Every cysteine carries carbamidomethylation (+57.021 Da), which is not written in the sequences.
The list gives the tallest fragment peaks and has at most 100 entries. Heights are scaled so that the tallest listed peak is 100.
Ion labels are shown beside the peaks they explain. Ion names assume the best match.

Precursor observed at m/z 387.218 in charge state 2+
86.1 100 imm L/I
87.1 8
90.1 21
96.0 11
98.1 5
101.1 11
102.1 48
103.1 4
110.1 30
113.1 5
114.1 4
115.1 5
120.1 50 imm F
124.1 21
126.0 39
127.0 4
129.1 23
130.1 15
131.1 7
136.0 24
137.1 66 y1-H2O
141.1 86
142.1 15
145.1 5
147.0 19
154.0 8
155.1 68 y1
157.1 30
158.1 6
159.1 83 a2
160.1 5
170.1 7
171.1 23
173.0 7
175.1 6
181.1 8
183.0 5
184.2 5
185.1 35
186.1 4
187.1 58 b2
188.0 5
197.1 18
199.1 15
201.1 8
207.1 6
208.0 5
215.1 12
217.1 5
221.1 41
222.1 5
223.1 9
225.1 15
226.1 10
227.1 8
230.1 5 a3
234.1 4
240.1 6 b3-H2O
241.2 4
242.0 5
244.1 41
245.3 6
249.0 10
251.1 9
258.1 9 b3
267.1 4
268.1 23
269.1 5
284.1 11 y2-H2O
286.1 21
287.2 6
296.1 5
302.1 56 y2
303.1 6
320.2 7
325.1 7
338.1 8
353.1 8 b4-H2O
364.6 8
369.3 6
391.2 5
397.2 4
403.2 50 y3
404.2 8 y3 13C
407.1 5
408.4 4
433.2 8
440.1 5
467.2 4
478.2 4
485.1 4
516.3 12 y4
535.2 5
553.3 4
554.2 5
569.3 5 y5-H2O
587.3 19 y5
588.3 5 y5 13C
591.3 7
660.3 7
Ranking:
1. GEAITFK[Label:13C(6)15N(2)]	confident
Modified residues: a heavy SILAC label on K7
Monoisotopic mass: 772.4211 Da
Matched intensity: 39%
Protein: Ceramide transfer protein (CERT1, Q9Y5P4)
Location: 243-249
Measured neutral mass: 772.421 Da
Order not shown by the fragments: G1-E2

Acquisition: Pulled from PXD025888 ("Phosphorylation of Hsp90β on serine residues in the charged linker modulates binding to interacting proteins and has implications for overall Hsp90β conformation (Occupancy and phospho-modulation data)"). Sample species: Homo sapiens. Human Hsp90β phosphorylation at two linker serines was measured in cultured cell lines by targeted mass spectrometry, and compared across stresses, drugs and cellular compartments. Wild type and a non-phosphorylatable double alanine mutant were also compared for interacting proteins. Mass spectrometer used: Orbitrap Fusion. Fragment m/z values are accurate only to about 0.5.